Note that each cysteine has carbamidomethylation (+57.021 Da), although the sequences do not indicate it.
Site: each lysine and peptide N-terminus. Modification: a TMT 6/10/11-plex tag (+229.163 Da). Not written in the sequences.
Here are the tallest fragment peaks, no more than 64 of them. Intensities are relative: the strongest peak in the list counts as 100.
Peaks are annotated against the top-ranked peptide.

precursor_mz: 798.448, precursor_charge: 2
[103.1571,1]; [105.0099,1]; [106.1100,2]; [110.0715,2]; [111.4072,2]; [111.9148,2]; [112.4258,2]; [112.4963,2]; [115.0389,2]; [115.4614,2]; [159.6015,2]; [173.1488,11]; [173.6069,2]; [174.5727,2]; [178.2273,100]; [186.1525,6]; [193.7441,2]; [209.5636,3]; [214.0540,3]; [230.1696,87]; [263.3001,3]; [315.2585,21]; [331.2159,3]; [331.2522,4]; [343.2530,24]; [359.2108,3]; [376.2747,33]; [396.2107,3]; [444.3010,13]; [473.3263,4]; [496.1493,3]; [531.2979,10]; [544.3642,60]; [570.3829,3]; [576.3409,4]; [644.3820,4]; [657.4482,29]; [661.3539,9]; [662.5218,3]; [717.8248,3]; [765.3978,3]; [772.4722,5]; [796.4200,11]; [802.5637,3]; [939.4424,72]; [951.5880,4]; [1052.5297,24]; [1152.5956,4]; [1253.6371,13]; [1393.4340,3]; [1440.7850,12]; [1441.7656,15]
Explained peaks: 376.27 [y1] | 544.36 [y3] | 657.45 [y4] | 772.47 [y5] | 1152.60 [y8] | 1253.64 [y9] | 343.25 [b1] | 444.30 [b2] | 661.35 [b4] | 939.44 [b6] | 1052.53 [b7] | 315.26 [a1] | 576.34 [a3] | 496.15 [int. CGYD] | 230.17 [cleaved tag]
Rank 1: ITCGYDLPAK
Estimated confidence: firm, 99%
Molecular formula: C66[13C]8H120N14[15N]2O20S | Bond coverage: 7 of 9 | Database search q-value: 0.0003 | From protein: Mono-ADP ribosylhydrolase 2 (Macrod2, A0A8I5ZYG2) | Location: 130-139 | Species: Rattus norvegicus | Neutral mass: 1594.881 Da

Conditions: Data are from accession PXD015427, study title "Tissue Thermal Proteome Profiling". The biological source of the sample is Rattus norvegicus. Digestion of the proteins employed trypsin. Data were collected with HCD fragmentation on Q Exactive.